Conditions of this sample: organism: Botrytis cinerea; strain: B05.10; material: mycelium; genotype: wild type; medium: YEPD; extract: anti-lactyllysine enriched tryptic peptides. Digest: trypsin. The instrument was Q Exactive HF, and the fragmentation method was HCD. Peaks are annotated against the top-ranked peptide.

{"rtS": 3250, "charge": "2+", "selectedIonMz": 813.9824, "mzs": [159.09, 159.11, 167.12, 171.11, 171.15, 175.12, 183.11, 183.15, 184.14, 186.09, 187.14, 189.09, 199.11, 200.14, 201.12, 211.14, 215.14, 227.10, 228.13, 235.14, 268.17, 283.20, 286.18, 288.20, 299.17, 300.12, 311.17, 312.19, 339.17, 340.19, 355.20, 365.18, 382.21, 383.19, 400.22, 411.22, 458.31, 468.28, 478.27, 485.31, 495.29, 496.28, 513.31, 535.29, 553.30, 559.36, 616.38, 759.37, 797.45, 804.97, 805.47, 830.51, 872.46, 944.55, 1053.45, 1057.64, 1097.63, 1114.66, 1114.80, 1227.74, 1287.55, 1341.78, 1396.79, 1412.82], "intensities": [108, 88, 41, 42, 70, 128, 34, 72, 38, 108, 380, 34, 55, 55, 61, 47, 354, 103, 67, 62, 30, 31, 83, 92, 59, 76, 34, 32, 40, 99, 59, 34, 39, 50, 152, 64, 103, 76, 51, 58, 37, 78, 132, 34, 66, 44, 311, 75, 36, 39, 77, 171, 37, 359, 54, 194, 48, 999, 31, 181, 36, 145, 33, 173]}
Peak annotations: 175.12 is y1 +R | 288.20 is y2 +L | 458.31 is y4 +GL | 559.36 is y5 +T | 616.38 is y6 +G | 830.51 is y7 +K[+86.0368] | 944.55 is y8 +N | 1057.64 is y9 +L | 1114.66 is y10 +G | 1227.74 is y11 +L | 1341.78 is y12 +N | 1412.82 is y13 +A | 215.14 is b2 +TL | 286.18 is b3 +A | 400.22 is b4 +N | 513.31 is b5 +L | 797.45 is b8 +GLN | 1097.63 is y10-NH3 | 268.17 is b3-H2O | 382.21 is b4-H2O | 383.19 is b4-NH3 | 495.29 is b5-H2O | 496.28 is b5-NH3 | 553.30 is b6-NH3 | 187.14 is a2 | 485.31 is a5 | 804.97 is parent-H2O 2+ | 805.47 is parent-NH3 2+ | 171.11 is internal LG | 186.09 is internal AN | 200.14 is internal NL-CO | 228.13 is internal NL | 299.17 is internal LAN
Potential peptides:
  TLANLGLNK[+86.0368]GTGLLR (90%)
PTMs: hydroxyisobutyrylation on K9; Monoisotopic mass: 1625.9465 Da; Mass error: +2.3 ppm; Matched intensity: 74%; Bonds covered: 12 of 14; Precursor neutral mass: 1625.950 Da